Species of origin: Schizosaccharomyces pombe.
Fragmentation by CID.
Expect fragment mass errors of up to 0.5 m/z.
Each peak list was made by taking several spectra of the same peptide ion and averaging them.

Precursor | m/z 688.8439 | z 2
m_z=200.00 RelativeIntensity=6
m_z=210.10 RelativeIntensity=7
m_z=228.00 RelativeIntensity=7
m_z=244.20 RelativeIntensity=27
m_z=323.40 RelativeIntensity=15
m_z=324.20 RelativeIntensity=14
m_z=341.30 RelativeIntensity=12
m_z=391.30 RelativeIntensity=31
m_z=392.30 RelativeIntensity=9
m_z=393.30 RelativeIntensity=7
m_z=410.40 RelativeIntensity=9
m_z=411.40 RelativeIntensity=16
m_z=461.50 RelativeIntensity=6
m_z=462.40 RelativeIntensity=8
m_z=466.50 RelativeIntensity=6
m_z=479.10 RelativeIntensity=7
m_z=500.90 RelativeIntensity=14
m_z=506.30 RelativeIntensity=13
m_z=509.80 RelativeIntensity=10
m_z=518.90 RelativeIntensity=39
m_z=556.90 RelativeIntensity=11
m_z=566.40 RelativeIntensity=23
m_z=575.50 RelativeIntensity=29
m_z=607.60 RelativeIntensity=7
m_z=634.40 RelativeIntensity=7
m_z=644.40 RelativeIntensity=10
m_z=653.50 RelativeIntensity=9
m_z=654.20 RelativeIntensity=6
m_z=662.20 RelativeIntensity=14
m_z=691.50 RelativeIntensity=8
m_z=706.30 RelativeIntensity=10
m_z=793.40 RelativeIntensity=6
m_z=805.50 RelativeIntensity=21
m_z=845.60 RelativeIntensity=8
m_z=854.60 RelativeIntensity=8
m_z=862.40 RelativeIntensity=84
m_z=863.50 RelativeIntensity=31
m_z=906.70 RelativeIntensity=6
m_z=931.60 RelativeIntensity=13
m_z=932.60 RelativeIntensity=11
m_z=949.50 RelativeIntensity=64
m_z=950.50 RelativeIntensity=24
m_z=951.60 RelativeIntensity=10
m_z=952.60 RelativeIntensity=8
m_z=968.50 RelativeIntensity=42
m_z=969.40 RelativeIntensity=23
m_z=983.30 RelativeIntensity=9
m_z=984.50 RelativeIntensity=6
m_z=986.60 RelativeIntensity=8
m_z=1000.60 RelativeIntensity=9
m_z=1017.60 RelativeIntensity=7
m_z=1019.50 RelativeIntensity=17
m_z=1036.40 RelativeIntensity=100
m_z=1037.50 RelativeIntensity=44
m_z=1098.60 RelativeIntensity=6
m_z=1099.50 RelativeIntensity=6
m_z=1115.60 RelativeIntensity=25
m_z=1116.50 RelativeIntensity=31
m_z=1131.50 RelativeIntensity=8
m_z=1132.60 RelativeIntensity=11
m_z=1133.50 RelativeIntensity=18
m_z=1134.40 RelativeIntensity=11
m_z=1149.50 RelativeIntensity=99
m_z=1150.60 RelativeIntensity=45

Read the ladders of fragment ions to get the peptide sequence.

With a charge of 2+, the precursor at m/z 688.8439 amounts to 1375.673 Da as a neutral molecule.

From the C-terminus, the y series, with water plus one proton (19.018) as its origin:
y2 244.20: +225.18 = a gap that fits K/Q + P (order open)
y3 391.30: +147.10 = F
y4 506.30: +115.00 = D
y5 634.40: +128.10 = K/Q
y6 691.50: +57.10 = G
y7 805.50: +114.00 = N
y8 862.40: +56.90 = G
y9 949.50: +87.10 = S
y10 1036.40: +86.90 = S
y11 1149.50: +113.10 = L/I
Whole peptide (MH+) minus the last y ion: 227.18 = a gap that fits A + R, or K/Q + V, or L/I + N (order open)

In the b series, reading runs from the N-terminus and begins at a proton (1.007):
b2 228.00: +226.99 = a gap that fits A + R, or K/Q + V, or L/I + N (order open)
b3 341.30: +113.30 = L/I
b? 986.60: +645.30 = an unread stretch
b? 1133.50: +146.90 = F
From the last b ion to the whole peptide (MH+, less water): 225.17 = a gap that fits K/Q + P (order open)

Combined: (226.99 Da)LSSGNG(K/Q)DF(225.18 Da). These steps give only the mass of each gap. Each L may be isoleucine.

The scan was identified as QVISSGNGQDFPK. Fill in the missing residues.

226.99: QV, 227.127 by calculation
225.18: PK, 225.148 by calculation
The peptide's calculated mass is 1375.673 Da.

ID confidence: 99%
What each peak is: {"y10": 1036.40, "y11": 1149.50, "y8": 862.40, "y9": 949.50, "y11 iso1": 1150.60, "y10 iso1": 1037.50, "b10-H2O": 968.50, "y10++": 518.90, "y3": 391.30, "y8 iso1": 863.50, "b11-NH3": 1116.50, "y11++": 575.50, "y2": 244.20, "b11-H2O": 1115.60, "y9 iso1": 950.50, "y7": 805.50, "b11": 1133.50, "y10-NH3": 1019.50, "b4-NH3": 411.40, "b3-H2O": 323.40, "y4": 506.30, "b3": 341.30, "y11-NH3": 1132.60, "b11 iso1": 1134.40, "b4-H2O": 410.40, "y3 iso1": 392.30, "y11-H2O": 1131.50, "b10": 986.60, "y6": 691.50, "b9-NH3": 854.60, "y5": 634.40, "b2": 228.00, "b2-H2O": 210.10, "a2": 200.00}